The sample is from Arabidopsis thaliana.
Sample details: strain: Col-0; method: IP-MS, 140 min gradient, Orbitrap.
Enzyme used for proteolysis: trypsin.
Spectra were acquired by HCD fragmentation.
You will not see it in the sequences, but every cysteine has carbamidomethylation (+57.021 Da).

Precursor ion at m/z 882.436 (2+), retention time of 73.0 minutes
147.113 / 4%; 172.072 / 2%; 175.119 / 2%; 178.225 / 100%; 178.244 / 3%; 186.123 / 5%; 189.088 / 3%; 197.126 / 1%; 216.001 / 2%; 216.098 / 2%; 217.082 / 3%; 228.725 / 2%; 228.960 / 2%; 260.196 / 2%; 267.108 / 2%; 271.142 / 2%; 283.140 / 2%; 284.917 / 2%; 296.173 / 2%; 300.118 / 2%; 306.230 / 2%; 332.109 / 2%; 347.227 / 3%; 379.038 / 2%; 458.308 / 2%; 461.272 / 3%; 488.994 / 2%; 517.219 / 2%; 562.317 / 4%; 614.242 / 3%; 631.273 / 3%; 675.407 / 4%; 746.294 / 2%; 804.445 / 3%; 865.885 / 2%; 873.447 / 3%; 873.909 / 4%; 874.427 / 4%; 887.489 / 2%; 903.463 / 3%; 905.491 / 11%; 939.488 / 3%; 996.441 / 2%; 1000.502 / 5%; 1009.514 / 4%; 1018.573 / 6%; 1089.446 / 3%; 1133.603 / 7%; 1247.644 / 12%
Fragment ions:
- 147.113: y1+
- 260.196: y2+
- 347.227: y3+
- 461.272: y4+
- 562.317: y5+
- 675.407: y6+
- 804.445: y7+
- 905.491: y8+
- 1018.573: y9+
- 1133.603: y10+
- 1247.644: y11+
- 217.082: b2+
- 332.109: b3+
- 517.219: b5+
- 631.273: b6+
- 746.294: b7+
- 887.489: y8-H2O+
- 614.242: b6-NH3+
- 189.088: a2+
Leading candidate: SEDGKNDITELTNSLK - 0.99
Mods: none
Chemical formula: C72H122N20O31
Monoisotopic mass: 1762.8585 Da
Cleavages seen: 13 of 15
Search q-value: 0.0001
Stretches of unproven order: S1-E2, G4-K5